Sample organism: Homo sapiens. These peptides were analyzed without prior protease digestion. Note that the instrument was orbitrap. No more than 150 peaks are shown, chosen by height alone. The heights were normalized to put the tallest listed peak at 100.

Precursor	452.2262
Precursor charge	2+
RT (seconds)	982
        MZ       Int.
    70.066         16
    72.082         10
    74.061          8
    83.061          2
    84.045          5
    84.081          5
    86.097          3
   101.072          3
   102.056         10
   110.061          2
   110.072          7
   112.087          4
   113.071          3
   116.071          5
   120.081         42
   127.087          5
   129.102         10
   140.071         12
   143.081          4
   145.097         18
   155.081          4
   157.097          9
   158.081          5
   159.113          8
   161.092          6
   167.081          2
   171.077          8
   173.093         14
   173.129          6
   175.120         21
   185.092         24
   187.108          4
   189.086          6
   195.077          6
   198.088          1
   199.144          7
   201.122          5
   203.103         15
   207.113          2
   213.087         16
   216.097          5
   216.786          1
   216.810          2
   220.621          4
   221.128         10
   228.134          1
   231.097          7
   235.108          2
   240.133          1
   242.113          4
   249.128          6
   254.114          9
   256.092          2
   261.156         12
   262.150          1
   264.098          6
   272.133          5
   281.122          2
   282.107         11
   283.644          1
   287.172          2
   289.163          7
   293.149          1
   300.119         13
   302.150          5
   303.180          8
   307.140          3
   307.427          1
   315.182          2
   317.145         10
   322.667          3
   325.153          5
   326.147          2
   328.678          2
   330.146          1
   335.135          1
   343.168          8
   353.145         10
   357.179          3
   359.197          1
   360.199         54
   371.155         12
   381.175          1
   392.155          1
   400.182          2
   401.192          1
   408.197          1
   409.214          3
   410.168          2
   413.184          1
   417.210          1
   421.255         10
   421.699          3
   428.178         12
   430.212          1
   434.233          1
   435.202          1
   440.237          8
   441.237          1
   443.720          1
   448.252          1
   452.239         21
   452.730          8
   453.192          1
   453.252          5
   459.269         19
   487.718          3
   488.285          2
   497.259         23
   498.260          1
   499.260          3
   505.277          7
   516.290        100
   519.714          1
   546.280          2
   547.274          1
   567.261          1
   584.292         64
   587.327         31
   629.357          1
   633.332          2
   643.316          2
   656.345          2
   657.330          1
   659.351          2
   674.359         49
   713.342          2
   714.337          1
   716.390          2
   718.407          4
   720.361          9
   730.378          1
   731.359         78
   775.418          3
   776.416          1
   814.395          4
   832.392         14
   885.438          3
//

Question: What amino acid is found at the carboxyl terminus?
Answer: R (arginine).

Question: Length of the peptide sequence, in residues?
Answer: Length: 9 residues.

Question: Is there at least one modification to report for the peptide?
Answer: No, none.

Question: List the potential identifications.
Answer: ATFSGHGAR
Confidence: secure, 99%

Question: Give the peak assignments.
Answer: imm. T = 74.061, imm. H = 110.072, imm. R-NH3 = 112.087, imm. F = 120.081, a(2) = 145.097, b(2)-H2O = 155.081, b(2) = 173.093, y(1) = 175.120, y(4)^2 = 220.621, y(6)-H2O^2 = 283.644, b(3)-H2O = 302.150, y(3) = 303.180, y(7)-H2O^2 = 357.179, y(8)-NH3^2 = 408.197, y(4) = 440.237, y(4) M+1 = 441.237, y(5) = 497.259, y(5) M+1 = 498.260, y(6)-NH3 = 567.261, y(6) = 584.292, y(7)-H2O = 713.342, y(7)-NH3 = 714.337, y(7) = 731.359, y(8)-H2O = 814.395

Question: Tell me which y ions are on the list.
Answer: y1, y3, y4, y5, y6 and y7.

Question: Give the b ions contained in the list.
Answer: b2.